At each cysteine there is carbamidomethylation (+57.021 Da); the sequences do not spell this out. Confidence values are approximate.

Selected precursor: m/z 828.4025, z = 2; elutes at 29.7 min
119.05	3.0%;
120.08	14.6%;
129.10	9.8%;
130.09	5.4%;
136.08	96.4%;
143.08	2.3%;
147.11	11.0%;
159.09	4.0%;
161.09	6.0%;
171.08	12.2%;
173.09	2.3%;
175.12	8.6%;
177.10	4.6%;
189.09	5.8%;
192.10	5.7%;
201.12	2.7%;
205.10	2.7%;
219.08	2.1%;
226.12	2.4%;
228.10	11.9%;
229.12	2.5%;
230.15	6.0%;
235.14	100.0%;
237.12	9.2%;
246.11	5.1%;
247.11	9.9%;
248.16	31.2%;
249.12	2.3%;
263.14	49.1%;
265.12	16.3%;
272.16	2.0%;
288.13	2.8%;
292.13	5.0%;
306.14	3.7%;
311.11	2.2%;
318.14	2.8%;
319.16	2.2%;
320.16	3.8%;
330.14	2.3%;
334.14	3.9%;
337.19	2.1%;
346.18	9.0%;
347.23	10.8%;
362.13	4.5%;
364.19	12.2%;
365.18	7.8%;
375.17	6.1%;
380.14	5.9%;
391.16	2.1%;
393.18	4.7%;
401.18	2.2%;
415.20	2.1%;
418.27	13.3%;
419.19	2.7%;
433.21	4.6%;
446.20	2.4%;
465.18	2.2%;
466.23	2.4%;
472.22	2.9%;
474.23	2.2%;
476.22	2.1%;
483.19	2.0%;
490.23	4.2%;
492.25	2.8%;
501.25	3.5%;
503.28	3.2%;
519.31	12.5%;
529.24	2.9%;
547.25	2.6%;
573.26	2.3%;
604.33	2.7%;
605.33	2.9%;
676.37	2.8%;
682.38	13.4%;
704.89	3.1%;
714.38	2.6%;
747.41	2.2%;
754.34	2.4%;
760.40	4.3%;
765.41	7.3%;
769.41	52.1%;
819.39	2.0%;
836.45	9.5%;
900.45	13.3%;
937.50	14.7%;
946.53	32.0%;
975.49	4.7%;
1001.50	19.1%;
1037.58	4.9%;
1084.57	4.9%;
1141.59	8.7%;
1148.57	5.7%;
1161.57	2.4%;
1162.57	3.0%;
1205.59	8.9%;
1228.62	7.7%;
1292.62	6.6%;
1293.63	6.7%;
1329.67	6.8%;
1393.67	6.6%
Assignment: VYTSGFTAM(ox)YTAVTK (firm)
Mods: oxidation on M9
Chemical formula: C75H114N16O24S
Calculated monoisotopic mass: 1654.7913 Da
Precursor error: -0.5 ppm
Cleavages seen: 12 of 14
Protein: Glutathione reductase (gor, B6EP79)
Residues: 371-385
Taxon: Aliivibrio salmonicida
Precursor neutral mass: 1654.790 Da
Peak assignments: 120.08 is immonium F | 129.10 is y1-H2O | 130.09 is y1-NH3 | 136.08 is immonium Y | 147.11 is y1 | 161.09 is internal-TS-CO | 171.08 is internal-TS-H2O | 173.09 is internal-TA | 177.10 is internal-GF-CO | 189.09 is internal-TS | 201.12 is internal-VT | 205.10 is internal-GF | 219.08 is internal-AM(ox) | 228.10 is internal-TSG-H2O | 230.15 is y2-H2O | 235.14 is a2 | 237.12 is internal-YT-CO | 246.11 is internal-TSG | 247.11 is internal-YT-H2O | 248.16 is y2 | 249.12 is internal-FT | 263.14 is b2 | 265.12 is internal-YT | 272.16 is internal-TAV | 288.13 is internal-GFT-H2O | 292.13 is internal-SGF | 306.14 is internal-GFT | 311.11 is internal-M(ox)Y | 320.16 is internal-FTA | 346.18 is b3-H2O | 347.23 is y3 | 364.19 is b3 | 393.18 is internal-TSGF | 418.27 is y4 | 433.21 is b4-H2O | 483.19 is internal-TAM(ox)Y | 490.23 is b5-H2O | 492.25 is y9-H2O++ | 501.25 is y9++ | 519.31 is y5 | 682.38 is y6 | 765.41 is y7-CH4SO | 819.39 is precursor-H2O++ | 836.45 is y8-CH4SO | 900.45 is y8 | 937.50 is y9-CH4SO | 1001.50 is y9 | 1084.57 is y10-CH4SO | 1141.59 is y11-CH4SO | 1148.57 is y10 | 1205.59 is y11 | 1228.62 is y12-CH4SO | 1292.62 is y12 | 1293.63 is y12 13C | 1329.67 is y13-CH4SO | 1393.67 is y13

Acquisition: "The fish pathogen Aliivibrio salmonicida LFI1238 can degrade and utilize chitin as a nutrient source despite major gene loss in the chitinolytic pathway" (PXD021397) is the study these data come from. The sample originates from Aliivibrio salmonicida LFI1238. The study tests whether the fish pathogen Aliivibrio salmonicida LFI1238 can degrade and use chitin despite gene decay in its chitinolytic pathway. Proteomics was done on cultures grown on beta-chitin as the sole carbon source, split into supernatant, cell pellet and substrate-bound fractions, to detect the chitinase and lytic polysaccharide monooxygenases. Experimental condition: strain: LFI1238; medium: minimal medium with 1% beta-chitin as sole carbon source; time: mid-exponential phase. The sample was digested using trypsin. Fragment spectra were generated by HCD and measured on Q Exactive.